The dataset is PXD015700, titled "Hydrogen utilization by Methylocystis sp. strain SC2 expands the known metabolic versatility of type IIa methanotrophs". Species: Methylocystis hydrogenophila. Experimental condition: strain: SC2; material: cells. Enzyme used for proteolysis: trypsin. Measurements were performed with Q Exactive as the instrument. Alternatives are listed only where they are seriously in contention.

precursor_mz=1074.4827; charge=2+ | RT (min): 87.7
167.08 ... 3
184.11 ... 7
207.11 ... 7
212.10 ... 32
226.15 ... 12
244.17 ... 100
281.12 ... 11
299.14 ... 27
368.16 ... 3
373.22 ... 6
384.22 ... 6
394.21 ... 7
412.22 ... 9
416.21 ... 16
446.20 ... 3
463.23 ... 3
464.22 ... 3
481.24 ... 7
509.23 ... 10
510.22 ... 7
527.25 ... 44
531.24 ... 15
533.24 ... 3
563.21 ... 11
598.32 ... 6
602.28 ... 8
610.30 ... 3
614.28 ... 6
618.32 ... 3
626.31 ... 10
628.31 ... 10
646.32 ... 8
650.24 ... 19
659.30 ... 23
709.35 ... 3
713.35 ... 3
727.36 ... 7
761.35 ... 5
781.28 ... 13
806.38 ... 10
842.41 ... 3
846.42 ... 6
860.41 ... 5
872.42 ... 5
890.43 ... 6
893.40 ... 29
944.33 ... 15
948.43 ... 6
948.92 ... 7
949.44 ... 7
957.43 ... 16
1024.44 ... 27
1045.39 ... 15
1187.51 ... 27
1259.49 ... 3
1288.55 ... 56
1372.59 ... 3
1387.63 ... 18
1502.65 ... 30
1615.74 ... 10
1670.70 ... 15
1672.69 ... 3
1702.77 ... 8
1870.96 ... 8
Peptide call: FSPNSLDVTYMSFGADGDPK
Estimated confidence: 0.99
Elemental formula: C95H138N22O33S
Calculated monoisotopic mass: 2146.9517 Da
Precursor mass error: -0.4 ppm
Intensity explained: 74%
Backbone bonds with an ion: 15 of 19
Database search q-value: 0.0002
Protein match: Tol-Pal system protein TolB (tolB, A0ABX6EGM7)
Observed mass: 2146.951 Da
Residues whose order the peaks leave open: F1-S2, P3-N4, G17-D18, P19-K20
Identified fragments:
184.11  int(PN-CO)
207.11  a(2)
212.10  int(PN)
226.15  y(2)-H2O
244.17  y(2)
281.12  int(SPN-H2O)
299.14  int(SPN)
412.22  int(PNSL)
416.21  y(4)
446.20  b(4)
527.25  int(PNSLD)
531.24  y(5)
533.24  b(5)
602.28  y(6)
618.32  a(6)
626.31  int(PNSLDV)
628.31  b(6)-H2O
646.32  b(6)
659.30  y(7)
761.35  b(7)
806.38  y(8)
842.41  b(8)-H2O
860.41  b(8)
893.40  y(9)
948.43  y(18)-H2O++
948.92  y(18)-NH3++
957.43  y(18)++
1024.44  y(10)
1187.51  y(11)
1288.55  y(12)
1387.63  y(13)
1502.65  y(14)
1615.74  y(15)
1702.77  y(16)